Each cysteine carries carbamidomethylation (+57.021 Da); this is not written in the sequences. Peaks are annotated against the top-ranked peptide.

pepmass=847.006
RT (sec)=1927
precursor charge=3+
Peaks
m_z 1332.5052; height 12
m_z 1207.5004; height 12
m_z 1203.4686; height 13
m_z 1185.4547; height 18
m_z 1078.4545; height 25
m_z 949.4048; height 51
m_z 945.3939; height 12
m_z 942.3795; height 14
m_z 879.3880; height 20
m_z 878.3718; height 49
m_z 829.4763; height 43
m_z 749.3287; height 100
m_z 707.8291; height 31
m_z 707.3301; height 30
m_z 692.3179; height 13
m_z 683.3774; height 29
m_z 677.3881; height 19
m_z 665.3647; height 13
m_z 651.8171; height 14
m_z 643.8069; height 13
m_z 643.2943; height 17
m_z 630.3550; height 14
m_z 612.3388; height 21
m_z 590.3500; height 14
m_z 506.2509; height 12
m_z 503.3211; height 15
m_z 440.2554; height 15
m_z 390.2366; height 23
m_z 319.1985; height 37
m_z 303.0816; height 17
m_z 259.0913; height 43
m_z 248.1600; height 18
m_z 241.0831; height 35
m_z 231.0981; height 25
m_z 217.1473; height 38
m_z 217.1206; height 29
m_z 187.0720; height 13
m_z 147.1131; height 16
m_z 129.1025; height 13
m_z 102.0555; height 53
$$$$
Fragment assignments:
147.1131  y1
248.1600  y2
506.2509  y4
692.3179  y6
749.3287  y7
878.3718  y8
949.4048  y9
1078.4545  y10
1207.5004  y11
259.0913  b2
1203.4686  b11
1332.5052  b12
129.1025  y1-H2O
241.0831  b2-H2O
942.3795  b8-H2O
1185.4547  b11-H2O
102.0555  a1
231.0981  a2
187.0720  internal EG
Sequence: EEEGKEEEGGEEEEAEGGEEETK [firm]
Formula: C99H151N25O53 | Monoisotopic mass: 2537.9889 Da | Intensity explained: 54% | Backbone bonds with an ion: 11 of 22 | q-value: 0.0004 | Source protein: Neurofilament heavy polypeptide (NEFH, P12036) | Position in protein: 480-502

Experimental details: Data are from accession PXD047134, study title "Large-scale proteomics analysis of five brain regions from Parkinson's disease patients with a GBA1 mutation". The specimen is from Homo sapiens. The sample: material: brain tissue; clinical group: idiopathic Parkinson's disease. The proteins had been digested by trypsin. Instrument: Q Exactive HF, HCD.